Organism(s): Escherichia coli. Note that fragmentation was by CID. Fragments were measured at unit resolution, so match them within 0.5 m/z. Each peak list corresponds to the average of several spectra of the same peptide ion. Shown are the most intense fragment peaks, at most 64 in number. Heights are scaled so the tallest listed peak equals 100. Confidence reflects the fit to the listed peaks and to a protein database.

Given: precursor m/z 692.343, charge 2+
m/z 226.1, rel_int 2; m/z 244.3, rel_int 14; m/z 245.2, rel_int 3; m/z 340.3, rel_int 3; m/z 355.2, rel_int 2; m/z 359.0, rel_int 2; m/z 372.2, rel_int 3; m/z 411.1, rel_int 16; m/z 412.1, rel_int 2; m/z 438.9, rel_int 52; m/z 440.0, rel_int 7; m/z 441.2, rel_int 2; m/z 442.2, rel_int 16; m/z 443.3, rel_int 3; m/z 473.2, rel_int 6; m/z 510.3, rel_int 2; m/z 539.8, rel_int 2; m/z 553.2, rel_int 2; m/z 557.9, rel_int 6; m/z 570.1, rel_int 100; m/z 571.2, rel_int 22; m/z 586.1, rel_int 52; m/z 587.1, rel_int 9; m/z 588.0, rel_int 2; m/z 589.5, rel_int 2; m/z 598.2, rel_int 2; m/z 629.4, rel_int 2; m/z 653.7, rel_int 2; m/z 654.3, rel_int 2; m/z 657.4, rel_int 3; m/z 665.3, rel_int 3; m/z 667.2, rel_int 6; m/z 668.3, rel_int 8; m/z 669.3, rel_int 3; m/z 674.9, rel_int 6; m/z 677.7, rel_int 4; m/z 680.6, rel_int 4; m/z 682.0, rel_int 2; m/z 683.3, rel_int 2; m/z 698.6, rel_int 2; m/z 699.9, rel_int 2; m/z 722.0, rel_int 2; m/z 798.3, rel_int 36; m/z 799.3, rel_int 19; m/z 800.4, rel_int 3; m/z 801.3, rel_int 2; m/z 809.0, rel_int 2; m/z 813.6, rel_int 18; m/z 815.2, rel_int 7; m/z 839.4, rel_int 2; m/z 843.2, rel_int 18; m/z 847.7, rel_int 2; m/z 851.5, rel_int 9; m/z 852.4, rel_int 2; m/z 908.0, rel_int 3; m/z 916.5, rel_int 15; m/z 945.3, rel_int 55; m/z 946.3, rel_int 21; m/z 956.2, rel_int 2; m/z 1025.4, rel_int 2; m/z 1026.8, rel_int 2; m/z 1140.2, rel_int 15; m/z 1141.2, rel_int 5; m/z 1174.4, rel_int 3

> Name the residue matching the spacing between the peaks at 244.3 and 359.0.
The match is aspartate (D): gap 114.7, residue mass 115.0.

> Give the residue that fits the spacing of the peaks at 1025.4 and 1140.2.
A gap of 114.8 fits aspartate (D), residue mass 115.0.

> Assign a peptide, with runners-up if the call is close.
Q(-17.03)LDVFLDPNDPK
Chance of being right: 0.99

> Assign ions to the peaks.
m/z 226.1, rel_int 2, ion ?; m/z 244.3, rel_int 14, ion y2; m/z 245.2, rel_int 3, ion ?; m/z 340.3, rel_int 3, ion ?; m/z 355.2, rel_int 2, ion ?; m/z 359.0, rel_int 2, ion y3; m/z 372.2, rel_int 3, ion ?; m/z 411.1, rel_int 16, ion a4; m/z 412.1, rel_int 2, ion ?; m/z 438.9, rel_int 52, ion b4; m/z 440.0, rel_int 7, ion b4 13C; m/z 441.2, rel_int 2, ion ?; m/z 442.2, rel_int 16, ion ?; m/z 443.3, rel_int 3, ion ?; m/z 473.2, rel_int 6, ion ?; m/z 510.3, rel_int 2, ion ?; m/z 539.8, rel_int 2, ion ?; m/z 553.2, rel_int 2, ion y5-NH3; m/z 557.9, rel_int 6, ion ?; m/z 570.1, rel_int 100, ion y5; m/z 571.2, rel_int 22, ion y5 13C; m/z 586.1, rel_int 52, ion b5; m/z 587.1, rel_int 9, ion b5 13C; m/z 588.0, rel_int 2, ion ?; m/z 589.5, rel_int 2, ion ?; m/z 598.2, rel_int 2, ion ?; m/z 629.4, rel_int 2, ion ?; m/z 653.7, rel_int 2, ion ?; m/z 654.3, rel_int 2, ion ?; m/z 657.4, rel_int 3, ion ?; m/z 665.3, rel_int 3, ion ?; m/z 667.2, rel_int 6, ion y6-H2O; m/z 668.3, rel_int 8, ion ?; m/z 669.3, rel_int 3, ion ?; m/z 674.9, rel_int 6, ion ?; m/z 677.7, rel_int 4, ion ?; m/z 680.6, rel_int 4, ion ?; m/z 682.0, rel_int 2, ion ?; m/z 683.3, rel_int 2, ion ?; m/z 698.6, rel_int 2, ion ?; m/z 699.9, rel_int 2, ion ?; m/z 722.0, rel_int 2, ion ?; m/z 798.3, rel_int 36, ion y7; m/z 799.3, rel_int 19, ion y7 13C; m/z 800.4, rel_int 3, ion ?; m/z 801.3, rel_int 2, ion ?; m/z 809.0, rel_int 2, ion ?; m/z 813.6, rel_int 18, ion ?; m/z 815.2, rel_int 7, ion ?; m/z 839.4, rel_int 2, ion ?; m/z 843.2, rel_int 18, ion ?; m/z 847.7, rel_int 2, ion ?; m/z 851.5, rel_int 9, ion ?; m/z 852.4, rel_int 2, ion ?; m/z 908.0, rel_int 3, ion ?; m/z 916.5, rel_int 15, ion ?; m/z 945.3, rel_int 55, ion y8; m/z 946.3, rel_int 21, ion y8 13C; m/z 956.2, rel_int 2, ion ?; m/z 1025.4, rel_int 2, ion b9; m/z 1026.8, rel_int 2, ion ?; m/z 1140.2, rel_int 15, ion b10; m/z 1141.2, rel_int 5, ion b10 13C; m/z 1174.4, rel_int 3, ion ?

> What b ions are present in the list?
b4, b5, b9 and b10.

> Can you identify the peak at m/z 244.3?
m/z 244.3 represents y2, namely the last 2 residues (PK), charge 1+.

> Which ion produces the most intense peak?
Assignment for m/z 570.1: y5, i.e. the last 5 residues (PNDPK), charge 1+.